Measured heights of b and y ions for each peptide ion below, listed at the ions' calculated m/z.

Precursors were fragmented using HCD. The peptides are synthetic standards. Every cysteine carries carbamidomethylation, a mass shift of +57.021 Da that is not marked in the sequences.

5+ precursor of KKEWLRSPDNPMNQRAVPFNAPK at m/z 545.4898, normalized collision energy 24
129.102 31 b2(2+)
147.113 6 y1
244.166 9 y2
315.203 3 y3
337.187 22 y6(2+)
380.877 3 b9(3+)
418.891 15 b10(3+)
429.246 8 y4
451.242 6 b11(3+)
490.594 31 y13(3+)
513.298 5 b8(2+)
528.609 3 y14(3+)
564.320 3 y10(2+)
570.812 13 b9(2+)
576.314 5 y5
621.341 74 y11(2+)
627.833 100 b10(2+)
651.336 22 b16(3+)
673.367 24 y6
676.359 4 b11(2+)
684.358 35 b17(3+)
686.861 8 y12(2+)
735.388 11 y13(2+)

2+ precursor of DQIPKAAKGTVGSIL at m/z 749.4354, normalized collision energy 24
132.102 1 y1
244.093 100 b2
245.186 3 y2
357.177 32 b3
389.239 2 y4
454.230 1 b4
488.308 2 y5
555.319 1 b11(2+)
571.351 46 y12(2+)
583.830 2 b12(2+)
627.346 5 b13(2+)
627.893 11 y13(2+)
646.377 1 y7
653.362 2 b6
683.888 24 b14(2+)
691.922 19 y14(2+)
724.399 5 b7
774.472 3 y8
845.509 3 y9
852.494 3 b8
916.546 5 y10
1044.641 1 y11
1109.631 3 b11
1141.694 42 y12
1166.653 1 b12

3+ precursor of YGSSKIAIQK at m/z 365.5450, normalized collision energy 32
147.113 81 y1
194.631 1 y3(2+)
221.092 30 b2
230.150 1 y4(2+)
275.171 60 y2
286.692 3 y5(2+)
308.124 5 b3
350.739 9 y6(2+)
388.255 44 y3
394.255 19 y7(2+)
395.156 2 b4
437.771 15 y8(2+)
459.293 100 y4
466.282 32 y9(2+)
523.251 3 b5
572.377 66 y5
636.335 4 b6
700.472 15 y6
707.372 5 b7
787.504 10 y7